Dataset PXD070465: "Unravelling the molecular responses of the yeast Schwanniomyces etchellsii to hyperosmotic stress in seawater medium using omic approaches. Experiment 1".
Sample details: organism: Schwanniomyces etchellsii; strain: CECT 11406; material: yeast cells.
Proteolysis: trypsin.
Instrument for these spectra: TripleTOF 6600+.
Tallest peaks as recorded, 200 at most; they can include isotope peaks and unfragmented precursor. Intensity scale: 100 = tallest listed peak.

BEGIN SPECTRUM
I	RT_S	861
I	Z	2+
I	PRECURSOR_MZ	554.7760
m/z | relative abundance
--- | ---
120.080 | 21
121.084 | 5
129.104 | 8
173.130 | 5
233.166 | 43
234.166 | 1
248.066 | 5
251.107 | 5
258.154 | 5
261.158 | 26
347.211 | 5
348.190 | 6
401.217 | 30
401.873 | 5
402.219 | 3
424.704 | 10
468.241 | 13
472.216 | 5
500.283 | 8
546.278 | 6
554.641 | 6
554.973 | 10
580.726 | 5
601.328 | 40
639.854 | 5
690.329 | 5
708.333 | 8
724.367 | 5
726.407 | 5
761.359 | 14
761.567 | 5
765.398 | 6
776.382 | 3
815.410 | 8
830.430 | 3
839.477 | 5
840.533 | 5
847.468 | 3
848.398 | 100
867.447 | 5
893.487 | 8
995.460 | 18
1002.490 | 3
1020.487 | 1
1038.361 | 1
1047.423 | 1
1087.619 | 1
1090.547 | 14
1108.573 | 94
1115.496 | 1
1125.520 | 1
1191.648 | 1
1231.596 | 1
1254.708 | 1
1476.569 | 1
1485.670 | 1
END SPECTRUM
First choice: LFSC(+57.02)TVPER 99%
Modified residues: carbamidomethylation on C4
Formula: C48H77N13O15S
Calculated mass: 1107.5383 Da
Explained intensity: 55%
Neutral mass: 1107.537 Da
Annotation: [(848.398, "y7"), (233.166, "a2"), (601.328, "y5"), (401.217, "y3"), (261.158, "b2"), (120.080, "immonium F"), (995.460, "y8"), (761.359, "y6"), (424.704, "y7++"), (500.283, "y4"), (708.333, "b6"), (348.190, "b3"), (121.084, "immonium F iso1"), (690.329, "b6-H2O"), (402.219, "y3 iso1"), (234.166, "a2 iso1")]